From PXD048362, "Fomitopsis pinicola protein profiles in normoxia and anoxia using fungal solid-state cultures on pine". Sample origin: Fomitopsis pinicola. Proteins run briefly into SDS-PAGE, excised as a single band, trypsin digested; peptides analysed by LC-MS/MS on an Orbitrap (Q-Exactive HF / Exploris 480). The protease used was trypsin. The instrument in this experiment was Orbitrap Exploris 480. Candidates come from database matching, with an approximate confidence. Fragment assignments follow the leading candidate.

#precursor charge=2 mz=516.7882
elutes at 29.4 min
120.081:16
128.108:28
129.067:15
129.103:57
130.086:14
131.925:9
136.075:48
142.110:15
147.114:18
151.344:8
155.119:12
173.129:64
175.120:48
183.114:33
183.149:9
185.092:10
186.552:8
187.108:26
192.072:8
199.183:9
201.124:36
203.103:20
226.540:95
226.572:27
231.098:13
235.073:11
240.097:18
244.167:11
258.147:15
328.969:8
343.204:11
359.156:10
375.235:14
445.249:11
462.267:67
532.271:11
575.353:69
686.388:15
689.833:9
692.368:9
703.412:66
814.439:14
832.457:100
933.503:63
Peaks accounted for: 832.457 y7, 575.353 y5, 462.267 y4, 703.412 y6, 173.129 a2, 933.503 y8, 175.120 y1, 201.124 b2, 183.114 b2-H2O, 203.103 TE-CO internal, 686.388 y6-NH3, 375.235 y3, 814.439 y7-H2O, 231.098 TE internal, 343.204 y6-H2O²⁺, 359.156 TEQ internal
Possible identities: {"VTEQLSSLR": "confident, 99%"}
Elemental formula: C43H77N13O16
Monoisotopic mass: 1031.5611 Da
Matched intensity: 55%
Bonds covered: 7 of 8
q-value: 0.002